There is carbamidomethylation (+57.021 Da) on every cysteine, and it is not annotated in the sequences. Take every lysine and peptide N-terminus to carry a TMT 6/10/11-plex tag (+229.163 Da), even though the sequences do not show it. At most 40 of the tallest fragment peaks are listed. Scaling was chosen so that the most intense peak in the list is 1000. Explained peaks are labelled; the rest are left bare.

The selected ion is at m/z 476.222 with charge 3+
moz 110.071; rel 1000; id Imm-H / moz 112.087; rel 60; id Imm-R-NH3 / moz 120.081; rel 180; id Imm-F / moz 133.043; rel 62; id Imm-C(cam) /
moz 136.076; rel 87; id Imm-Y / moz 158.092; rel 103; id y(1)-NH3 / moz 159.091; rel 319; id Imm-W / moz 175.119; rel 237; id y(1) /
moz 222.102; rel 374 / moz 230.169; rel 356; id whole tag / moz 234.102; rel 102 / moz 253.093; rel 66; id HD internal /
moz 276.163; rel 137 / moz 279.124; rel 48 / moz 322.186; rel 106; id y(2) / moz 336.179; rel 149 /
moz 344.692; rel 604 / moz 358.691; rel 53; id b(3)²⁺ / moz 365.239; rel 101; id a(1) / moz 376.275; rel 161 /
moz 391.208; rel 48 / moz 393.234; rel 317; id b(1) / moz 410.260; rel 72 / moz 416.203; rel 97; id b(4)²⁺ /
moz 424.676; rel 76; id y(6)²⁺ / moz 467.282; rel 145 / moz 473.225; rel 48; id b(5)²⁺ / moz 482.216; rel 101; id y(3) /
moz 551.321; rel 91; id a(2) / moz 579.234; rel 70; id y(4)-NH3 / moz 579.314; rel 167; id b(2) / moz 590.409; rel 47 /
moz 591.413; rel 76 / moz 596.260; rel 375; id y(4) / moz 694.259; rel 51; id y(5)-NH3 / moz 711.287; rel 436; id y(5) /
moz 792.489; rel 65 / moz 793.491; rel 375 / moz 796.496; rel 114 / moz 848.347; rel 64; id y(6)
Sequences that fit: {"YWHDNCFR": "99%"}
Modifications: only the fixed ones
Elemental formula: C62[13C]4H88N17[15N]O16S
Calculated monoisotopic mass: 1425.6451 Da
Share of listed intensity explained: 65%
Cleavages seen: 7 of 7
Source protein: Four and a half LIM domains protein 1 (Fhl1, P97447)
Location: 60-67
Taxon: Mus musculus
Precursor neutral mass: 1425.644 Da

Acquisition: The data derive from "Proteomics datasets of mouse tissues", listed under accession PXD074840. Source organism: Mus musculus. Conditions of this sample: strain: C57BL/6N; sex: male and female mixed in TMT set. Protease: trypsin. Instrument and fragmentation method: Orbitrap Exploris 240, HCD.